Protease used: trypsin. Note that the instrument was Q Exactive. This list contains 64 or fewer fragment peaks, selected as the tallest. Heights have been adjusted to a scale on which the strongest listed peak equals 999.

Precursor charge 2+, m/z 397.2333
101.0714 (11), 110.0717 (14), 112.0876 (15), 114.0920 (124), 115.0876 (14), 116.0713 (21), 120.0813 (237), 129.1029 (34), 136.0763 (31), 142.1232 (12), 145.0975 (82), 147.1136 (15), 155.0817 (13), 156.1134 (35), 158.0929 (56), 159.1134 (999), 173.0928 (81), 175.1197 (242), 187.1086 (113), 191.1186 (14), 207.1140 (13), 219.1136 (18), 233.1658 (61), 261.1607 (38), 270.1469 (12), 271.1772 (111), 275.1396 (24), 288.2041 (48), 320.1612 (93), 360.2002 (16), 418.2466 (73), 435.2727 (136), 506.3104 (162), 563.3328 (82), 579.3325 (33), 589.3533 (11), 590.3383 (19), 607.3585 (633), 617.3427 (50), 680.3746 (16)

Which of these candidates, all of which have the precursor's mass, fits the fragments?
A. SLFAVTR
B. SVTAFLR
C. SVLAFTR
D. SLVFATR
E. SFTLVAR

B, peptide SVTAFLR. The b and y ions that match come to 1 for A, 6 for B, 3 for C, 1 for D and 1 for E.

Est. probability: 99%
Peaks accounted for: a2 159.11; y5 607.36; y1 175.12; F immonium 120.08; y4 506.31; y3 435.27; b2 187.11; y2-NH3 271.18; internal TAF 320.16; internal TA-CO 145.10; internal TA 173.09; y3-NH3 418.25; internal FL-CO 233.17; y1-NH3 158.09; y2 288.20; internal FL 261.16; internal AF 219.11; R-NH3 immonium 112.09; internal AF-CO 191.12; internal TA-H2O 155.08; b3-H2O 270.15; y5-H2O 589.35